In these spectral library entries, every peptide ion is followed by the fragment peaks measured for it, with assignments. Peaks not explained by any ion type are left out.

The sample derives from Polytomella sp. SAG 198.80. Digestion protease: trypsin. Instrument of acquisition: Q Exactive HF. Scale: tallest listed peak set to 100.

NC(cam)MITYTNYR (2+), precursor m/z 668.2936
- 817.377 [100] [y6]
- 930.472 [92] [y7]
- 1061.503 [70] [y8]
- 136.076 [26] [imm. Y]
- 175.119 [18] [y1]
- 553.267 [12] [y4]
- 275.080 [9] [b2]
Confidence in the match: firm, 99%

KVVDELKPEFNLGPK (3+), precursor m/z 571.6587
- 901.477 [100] [y8]
- 675.384 [12] [y6]
- 804.426 [12] [y7]
- 1029.565 [11] [y9]
- 129.102 [8] [y1-H2O]
- 451.241 [6] [y8^2]
- 743.398 [6] [y13^2]
- 344.145 [5] [internal VDE]
- 786.411 [4] [y7-H2O]
- 528.315 [4] [y5]
- 693.867 [4] [y12^2]
- 884.448 [4] [y8-NH3]
- 301.187 [3] [y3]
- 792.937 [3] [y14^2]
- 515.292 [3] [y9^2]
- 414.271 [3] [y4]
- 457.229 [2] [internal VDEL]
- 488.214 [2] [internal PEFN]
- 656.394 [2] [a6]
- 684.395 [2] [b6]
- 601.298 [2] [internal PEFNL]
- 245.077 [2] [internal DE]
- 358.160 [2] [internal DEL]
- 244.166 [2] [y2]
- 215.102 [1] [internal VD]
Confidence in the match: firm, 99%

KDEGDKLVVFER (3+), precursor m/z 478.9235
- 550.299 [100] [y4]
- 649.365 [87] [y5]
- 762.450 [41] [y6]
- 451.230 [36] [y3]
- 673.313 [34] [b6]
- 545.222 [17] [b5]
- 434.205 [10] [y3-NH3]
- 653.832 [10] [y11^2]
- 768.385 [8] [b7-H2O]
- 533.274 [8] [y4-NH3]
- 175.119 [8] [y1]
- 596.314 [8] [y10^2]
- 528.193 [7] [b5-NH3]
- 656.287 [5] [b6-NH3]
- 373.172 [4] [b3]
Confidence in the match: firm, 99%